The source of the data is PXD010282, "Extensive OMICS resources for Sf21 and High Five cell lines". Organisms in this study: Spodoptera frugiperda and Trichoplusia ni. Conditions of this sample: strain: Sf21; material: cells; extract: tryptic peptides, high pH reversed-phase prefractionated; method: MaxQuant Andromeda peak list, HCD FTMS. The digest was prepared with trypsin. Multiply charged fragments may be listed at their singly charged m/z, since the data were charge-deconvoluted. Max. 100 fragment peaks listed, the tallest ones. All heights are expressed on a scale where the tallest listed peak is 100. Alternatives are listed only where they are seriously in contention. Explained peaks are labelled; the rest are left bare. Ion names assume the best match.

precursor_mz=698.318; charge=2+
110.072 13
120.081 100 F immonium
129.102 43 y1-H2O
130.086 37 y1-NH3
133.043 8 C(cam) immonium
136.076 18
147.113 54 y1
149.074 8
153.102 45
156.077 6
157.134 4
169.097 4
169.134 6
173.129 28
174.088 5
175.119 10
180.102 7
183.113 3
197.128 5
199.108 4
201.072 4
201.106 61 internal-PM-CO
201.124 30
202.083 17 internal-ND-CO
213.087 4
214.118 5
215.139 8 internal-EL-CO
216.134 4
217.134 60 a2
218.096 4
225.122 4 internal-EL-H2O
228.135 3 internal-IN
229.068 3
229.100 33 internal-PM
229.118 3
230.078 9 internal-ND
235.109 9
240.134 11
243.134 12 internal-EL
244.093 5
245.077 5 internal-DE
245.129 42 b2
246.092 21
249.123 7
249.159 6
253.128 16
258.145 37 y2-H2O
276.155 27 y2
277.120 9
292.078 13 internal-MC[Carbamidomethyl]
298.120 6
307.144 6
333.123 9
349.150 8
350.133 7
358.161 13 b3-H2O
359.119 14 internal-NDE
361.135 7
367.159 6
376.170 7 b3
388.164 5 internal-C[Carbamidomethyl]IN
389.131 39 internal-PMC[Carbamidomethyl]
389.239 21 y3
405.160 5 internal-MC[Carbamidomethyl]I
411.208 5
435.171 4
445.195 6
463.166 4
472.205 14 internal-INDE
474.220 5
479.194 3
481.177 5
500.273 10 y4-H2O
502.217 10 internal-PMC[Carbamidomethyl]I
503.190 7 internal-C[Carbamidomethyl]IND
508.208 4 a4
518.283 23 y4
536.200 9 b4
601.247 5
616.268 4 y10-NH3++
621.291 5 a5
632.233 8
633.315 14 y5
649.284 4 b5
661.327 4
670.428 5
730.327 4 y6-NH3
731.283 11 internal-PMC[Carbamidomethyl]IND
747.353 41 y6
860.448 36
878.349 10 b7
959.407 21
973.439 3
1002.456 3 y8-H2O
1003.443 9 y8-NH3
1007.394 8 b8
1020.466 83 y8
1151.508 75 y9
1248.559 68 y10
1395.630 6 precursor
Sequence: FPMC[Carbamidomethyl]INDELEK (prob. 0.99)
PTMs: carbamidomethylation on C4 | Elemental formula: C60H94N14O20S2 | Bond coverage: 10 of 10